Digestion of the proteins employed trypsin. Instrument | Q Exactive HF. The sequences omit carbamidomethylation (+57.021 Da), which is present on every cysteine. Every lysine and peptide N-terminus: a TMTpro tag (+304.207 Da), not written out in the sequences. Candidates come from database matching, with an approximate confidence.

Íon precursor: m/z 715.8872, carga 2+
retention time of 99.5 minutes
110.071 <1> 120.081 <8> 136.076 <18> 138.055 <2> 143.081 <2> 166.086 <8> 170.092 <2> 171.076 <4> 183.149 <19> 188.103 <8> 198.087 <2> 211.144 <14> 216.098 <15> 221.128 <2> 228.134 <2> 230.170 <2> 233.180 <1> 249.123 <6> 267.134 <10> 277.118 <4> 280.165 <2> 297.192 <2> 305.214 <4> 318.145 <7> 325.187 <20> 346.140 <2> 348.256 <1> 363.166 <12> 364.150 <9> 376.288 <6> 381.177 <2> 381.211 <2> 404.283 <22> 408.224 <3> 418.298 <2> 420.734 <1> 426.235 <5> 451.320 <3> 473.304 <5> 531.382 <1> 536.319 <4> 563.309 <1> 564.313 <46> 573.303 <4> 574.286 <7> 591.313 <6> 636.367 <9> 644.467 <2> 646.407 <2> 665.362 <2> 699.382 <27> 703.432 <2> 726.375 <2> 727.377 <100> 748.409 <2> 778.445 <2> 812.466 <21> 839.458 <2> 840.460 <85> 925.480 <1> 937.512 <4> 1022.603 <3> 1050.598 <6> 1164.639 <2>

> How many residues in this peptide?
Peptide length = 9 residues.

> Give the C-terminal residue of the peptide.
F, that is, phenylalanine.

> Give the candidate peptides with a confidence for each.
VCYLPLNTF [99%]

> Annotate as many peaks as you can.
120.081 imm F, 136.076 imm Y, 166.086 y1, 183.149 int(LP-CO), 188.103 int(NT-CO), 198.087 int(NT-H2O), 211.144 int(LP), 216.098 int(NT), 228.134 int(LN), 249.123 y2-H2O, 267.134 y2, 305.214 whole tag, 325.187 int(PLN), 363.166 y3-H2O, 364.150 y3-NH3, 376.288 a1, 381.177 y3, 404.283 b1, 426.235 int(PLNT), 536.319 a2, 564.313 b2, 573.303 y5-H2O, 574.286 y5-NH3, 591.313 y5, 699.382 a3, 727.377 b3, 812.466 a4, 840.460 b4, 937.512 b5, 1022.603 a6, 1050.598 b6, 1164.639 b7

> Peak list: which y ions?
y1, y2, y3 and y5.

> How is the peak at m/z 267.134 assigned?
m/z: 267.134 | Ion: y2 | Description: the last 2 residues (TF), charge 1+